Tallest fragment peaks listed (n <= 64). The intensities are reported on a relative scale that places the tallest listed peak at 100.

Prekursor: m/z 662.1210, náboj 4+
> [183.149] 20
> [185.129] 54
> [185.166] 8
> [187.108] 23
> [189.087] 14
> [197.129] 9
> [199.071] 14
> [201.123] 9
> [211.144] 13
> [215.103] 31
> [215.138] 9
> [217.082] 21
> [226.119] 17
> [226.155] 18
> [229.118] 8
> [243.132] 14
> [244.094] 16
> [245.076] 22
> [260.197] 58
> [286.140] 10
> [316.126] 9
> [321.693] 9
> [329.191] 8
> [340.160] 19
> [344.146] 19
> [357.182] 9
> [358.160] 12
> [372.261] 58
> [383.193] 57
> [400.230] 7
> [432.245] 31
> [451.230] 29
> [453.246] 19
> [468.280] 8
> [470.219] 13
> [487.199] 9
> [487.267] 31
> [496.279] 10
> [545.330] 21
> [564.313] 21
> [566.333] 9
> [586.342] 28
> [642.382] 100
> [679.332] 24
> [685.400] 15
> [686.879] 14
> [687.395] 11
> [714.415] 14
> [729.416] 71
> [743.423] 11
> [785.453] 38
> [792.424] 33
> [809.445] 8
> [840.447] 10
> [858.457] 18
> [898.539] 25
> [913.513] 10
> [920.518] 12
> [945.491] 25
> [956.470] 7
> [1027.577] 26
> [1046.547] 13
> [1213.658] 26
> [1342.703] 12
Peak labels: 642.38 y6 | 729.42 y7 | 260.20 y2 | 383.19 int PLGD | 792.42 b7 | 432.25 y4 | 215.10 b2 | 451.23 b4 | 945.49 y9 | 187.11 a2 | 545.33 y5 | 217.08 int SE | 564.31 b5 | 183.15 int PL-28 | 340.16 int PQN | 453.25 int PQNI | 858.46 y8 | 226.16 int KP | 226.12 b4^2+ | 686.88 b12^2+ | 189.09 int TS | 199.07 int SE-18 | 211.14 int PL | 920.52 b8 | 743.42 b13^2+ | 286.14 int LGD | 840.45 y8-18 | 496.28 int PLGDI | 197.13 int LT-18 | 321.69 y6^2+ | 201.12 int LD-28 | 215.14 int LT | 566.33 int PQNIL | 229.12 int LD
Best candidate: DVVHLDLKPQNILLTSESPLGDIK with an M+1 precursor [good, 90%]
Elemental formula: C118H198N30O38; Bonds covered: 14 of 23; Protein match: Serine/threonine-protein kinase 17A (STK17A, Q9UEE5); Position in protein: 181-204; Residues the ladder does not order: D1-V2, V3-H4, D6-L7, P9-I12, L14-T15, G21-D22, I23-K24

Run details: Material from Homo sapiens was analysed. Digestion protease: trypsin. Fragmentation method: HCD.